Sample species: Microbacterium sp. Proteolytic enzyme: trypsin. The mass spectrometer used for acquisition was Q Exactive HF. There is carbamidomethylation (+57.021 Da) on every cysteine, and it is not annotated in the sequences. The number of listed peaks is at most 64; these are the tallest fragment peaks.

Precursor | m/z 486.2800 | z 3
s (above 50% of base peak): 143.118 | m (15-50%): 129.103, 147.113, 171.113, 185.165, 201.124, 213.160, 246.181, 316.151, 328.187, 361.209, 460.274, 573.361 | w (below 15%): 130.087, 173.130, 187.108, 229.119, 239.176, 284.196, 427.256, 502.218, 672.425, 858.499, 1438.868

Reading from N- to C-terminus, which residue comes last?
Lysine, written K.

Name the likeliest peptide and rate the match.
AVISDIDAVLVDVK
Confidence: confident

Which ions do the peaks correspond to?
- 129.103: y1-H2O
- 130.087: y1-NH3
- 143.118: a2
- 147.113: y1
- 171.113: b2
- 173.130: int(IS-CO)
- 185.165: int(VI-CO)
- 201.124: int(IS)
- 213.160: int(VI)
- 229.119: int(DI)
- 246.181: y2
- 284.196: b3
- 316.151: int(ISD)
- 328.187: int(LVD)
- 361.209: y3
- 427.256: int(VLVD)
- 460.274: y4
- 573.361: y5
- 672.425: y6
- 858.499: y8

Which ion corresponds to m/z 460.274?
m/z 460.274 represents y4, namely the last 4 residues (VDVK), charge 1+.

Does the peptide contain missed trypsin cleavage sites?
No, none.

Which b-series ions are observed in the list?
b2 and b3.

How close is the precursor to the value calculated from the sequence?
Compared with the calculated m/z (486.2801), the error amounts to -0.2 ppm.